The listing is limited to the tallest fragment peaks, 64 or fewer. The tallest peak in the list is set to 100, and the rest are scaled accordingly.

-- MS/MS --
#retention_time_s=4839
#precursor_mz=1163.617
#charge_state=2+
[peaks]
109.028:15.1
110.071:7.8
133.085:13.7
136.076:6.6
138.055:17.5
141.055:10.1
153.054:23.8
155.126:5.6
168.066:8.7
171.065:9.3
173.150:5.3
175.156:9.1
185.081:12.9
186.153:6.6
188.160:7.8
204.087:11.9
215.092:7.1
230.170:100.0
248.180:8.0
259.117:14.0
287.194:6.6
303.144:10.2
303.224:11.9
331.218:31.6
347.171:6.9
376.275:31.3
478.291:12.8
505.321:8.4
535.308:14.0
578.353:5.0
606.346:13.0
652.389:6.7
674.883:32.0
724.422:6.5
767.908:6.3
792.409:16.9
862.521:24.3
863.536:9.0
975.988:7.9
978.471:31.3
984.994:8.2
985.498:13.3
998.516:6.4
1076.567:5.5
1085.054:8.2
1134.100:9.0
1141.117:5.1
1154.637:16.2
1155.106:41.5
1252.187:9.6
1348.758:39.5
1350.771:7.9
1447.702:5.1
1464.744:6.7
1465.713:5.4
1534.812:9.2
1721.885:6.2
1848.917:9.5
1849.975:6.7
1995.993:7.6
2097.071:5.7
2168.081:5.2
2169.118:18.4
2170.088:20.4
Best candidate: (tmt)-TFGAGEADC(cam)GLRPLFEK(tmt) (confident)
Molecular formula: C98[13C]8H166N24[15N]2O30S
Theoretical neutral mass: 2325.2193 Da
Intensity explained: 54%
Cleavages seen: 10 of 16
Neutral mass: 2325.219 Da
Explained peaks: {"376.275": "y1 +K(tmt)", "505.321": "y2 +E", "652.389": "y3 +F", "862.521": "y5 +PL", "1348.758": "y9", "674.883": "y9++", "1534.812": "y11 +AD", "767.908": "y11++", "1848.917": "y15", "1995.993": "y16 +F", "998.516": "y16++", "331.218": "b1 +(tmt)-T", "478.291": "b2 +F", "535.308": "b3 +G", "606.346": "b4 +A", "792.409": "b6 +GE", "978.471": "b8 +AD", "975.988": "b16++", "1447.702": "b12-NH3", "303.224": "a1", "578.353": "a4", "1155.106": "precursor-NH3++", "230.170": "intact tag"}

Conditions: The sample originates from Bos taurus. The study asked whether the serum proteome of dairy cows reveals biomarkers of retained placenta. Serum collected 12-24 h after calving from 9 cows with retained placenta and 6 with physiologic puerperium was compared by TMT-labelled LC-MS/MS, with each run holding five samples plus a pooled internal standard. Sample details: material: serum; time: 12-24 h after calving; mixed groups: retained placenta and physiologic puerperium samples plus pooled internal standard. Digestion: trypsin. Acquisition was done on Q Exactive.